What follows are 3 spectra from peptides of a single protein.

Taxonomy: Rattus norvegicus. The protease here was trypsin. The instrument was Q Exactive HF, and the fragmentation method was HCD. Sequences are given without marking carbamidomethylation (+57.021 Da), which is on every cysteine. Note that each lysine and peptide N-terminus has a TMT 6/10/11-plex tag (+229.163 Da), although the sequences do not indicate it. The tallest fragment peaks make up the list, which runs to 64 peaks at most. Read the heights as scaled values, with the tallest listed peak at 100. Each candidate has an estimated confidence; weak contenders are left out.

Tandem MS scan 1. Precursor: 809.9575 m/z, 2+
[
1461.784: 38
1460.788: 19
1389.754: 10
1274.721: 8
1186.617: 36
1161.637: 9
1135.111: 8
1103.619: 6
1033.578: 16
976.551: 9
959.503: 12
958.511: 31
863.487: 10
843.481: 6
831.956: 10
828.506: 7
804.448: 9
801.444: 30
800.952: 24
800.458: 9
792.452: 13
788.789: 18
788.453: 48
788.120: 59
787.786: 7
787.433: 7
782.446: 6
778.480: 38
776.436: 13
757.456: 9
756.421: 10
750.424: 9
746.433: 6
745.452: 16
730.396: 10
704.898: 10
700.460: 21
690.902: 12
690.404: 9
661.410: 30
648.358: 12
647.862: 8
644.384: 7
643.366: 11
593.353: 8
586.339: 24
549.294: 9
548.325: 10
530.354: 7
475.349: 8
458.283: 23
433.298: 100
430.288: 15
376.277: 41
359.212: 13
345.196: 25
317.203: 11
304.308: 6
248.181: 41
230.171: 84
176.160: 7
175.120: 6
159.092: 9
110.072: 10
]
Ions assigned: 376.28 is y(1) +K; 433.30 is y(2) +G; 548.33 is y(3) +D; 661.41 is y(4) +L; 776.44 is y(5) +D; 976.55 is y(7) +SL; 1033.58 is y(8) +G; 1161.64 is y(9) +Q; 1274.72 is y(10) +L; 345.20 is b(1) +D; 458.28 is b(2) +L; 586.34 is b(3) +Q; 643.37 is b(4) +G; 730.40 is b(5) +S; 843.48 is b(6) +L; 958.51 is b(7) +D; 1186.62 is b(9) +LD; 644.38 is y(4)-NH3; 317.20 is a(1); 430.29 is a(2); 800.95 is p-H2O++; 801.44 is p-NH3++; 230.17 is whole tag
Peptide: DLQGSLDLDGK, probability 99%

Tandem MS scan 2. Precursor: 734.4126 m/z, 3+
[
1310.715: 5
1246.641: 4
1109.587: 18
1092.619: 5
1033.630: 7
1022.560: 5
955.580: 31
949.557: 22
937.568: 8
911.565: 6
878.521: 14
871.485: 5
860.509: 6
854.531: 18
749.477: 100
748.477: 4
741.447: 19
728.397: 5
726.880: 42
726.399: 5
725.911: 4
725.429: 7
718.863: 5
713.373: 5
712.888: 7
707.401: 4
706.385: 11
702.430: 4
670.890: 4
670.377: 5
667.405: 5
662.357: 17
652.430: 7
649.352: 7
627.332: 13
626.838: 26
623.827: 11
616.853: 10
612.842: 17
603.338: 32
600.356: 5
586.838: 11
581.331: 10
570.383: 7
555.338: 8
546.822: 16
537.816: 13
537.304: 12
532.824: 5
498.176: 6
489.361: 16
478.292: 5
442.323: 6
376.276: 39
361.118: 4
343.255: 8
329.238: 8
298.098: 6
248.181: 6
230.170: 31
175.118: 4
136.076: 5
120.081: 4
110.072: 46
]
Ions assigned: 376.28 is y(1) +K; 489.36 is y(2) +I; 652.43 is y(3) +Y; 749.48 is y(4) +P; 878.52 is y(5) +E; 949.56 is y(6) +A; 1109.59 is y(7) +C; 1246.64 is y(8) +H; 623.83 is y(8)++; 329.24 is b(1) +V; 442.32 is b(2) +L; 570.38 is b(3) +Q; 741.45 is b(5) +GN; 854.53 is b(6) +I; 955.58 is b(7) +T; 546.82 is b(8)++ +H; 626.84 is b(9)++ +C; 662.36 is b(10)++ +A; 726.88 is b(11)++ +E; 860.51 is y(5)-H2O; 937.57 is b(7)-H2O; 537.82 is b(8)-H2O++; 298.10 is int HC; 361.12 is int CAE; 498.18 is int HCAE; 110.07 is immonium H; 136.08 is immonium Y; 230.17 is whole tag
Peptide: VLQGNITHCAEPYIK, probability 99%

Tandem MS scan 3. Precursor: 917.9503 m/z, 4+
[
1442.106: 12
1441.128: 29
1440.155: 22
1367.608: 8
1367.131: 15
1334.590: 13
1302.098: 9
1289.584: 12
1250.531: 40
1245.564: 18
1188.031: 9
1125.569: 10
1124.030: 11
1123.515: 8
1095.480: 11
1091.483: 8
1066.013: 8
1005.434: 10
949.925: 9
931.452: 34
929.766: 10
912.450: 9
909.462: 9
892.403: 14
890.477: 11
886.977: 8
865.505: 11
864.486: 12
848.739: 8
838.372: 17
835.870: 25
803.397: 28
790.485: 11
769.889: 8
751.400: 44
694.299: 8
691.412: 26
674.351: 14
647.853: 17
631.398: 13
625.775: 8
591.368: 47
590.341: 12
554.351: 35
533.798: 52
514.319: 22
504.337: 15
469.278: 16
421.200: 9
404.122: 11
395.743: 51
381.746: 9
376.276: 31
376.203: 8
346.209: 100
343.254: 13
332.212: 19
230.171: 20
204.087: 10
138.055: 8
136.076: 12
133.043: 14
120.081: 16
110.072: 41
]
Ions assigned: 376.28 is y(1) +K; 504.34 is y(2) +Q; 591.37 is y(3) +S; 751.40 is y(4) +C; 376.20 is y(4)++; 864.49 is y(5) +L; 1125.57 is y(8) +SSS; 1066.01 is y(14)++; 1123.52 is y(15)++ +D; 1245.56 is y(17)++ +DE; 1302.10 is y(18)++ +I; 1440.16 is y(20)++ +FE; 343.25 is b(1) +I; 554.35 is b(3) +PN; 691.41 is b(4) +H; 346.21 is b(4)++; 790.49 is b(5) +V; 395.74 is b(5)++; 469.28 is b(6)++ +F; 533.80 is b(7)++ +E; 590.34 is b(8)++ +I; 647.85 is b(9)++ +D; 769.89 is b(11)++ +ED; 848.74 is b(17)+++; 110.07 is immonium H; 120.08 is immonium F; 133.04 is immonium C(cam); 230.17 is whole tag
Peptide: IPNHVFEIDEDCEKDEDSSSLCSQK, probability 99%
Looks chimeric with: GLNCEQCQDFYQDLPWHPAEDGHTHACR, charge 4, m/z 918.40; its peaks: 514.32 is b(3); 674.35 is b(4); 803.40 is b(5); 838.37 is y(7); 931.45 is b(6); 1091.48 is b(7); 1250.53 is y(11)

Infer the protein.
Dedicator of cytokinesis 11 (Dock11, A0A0G2JV16).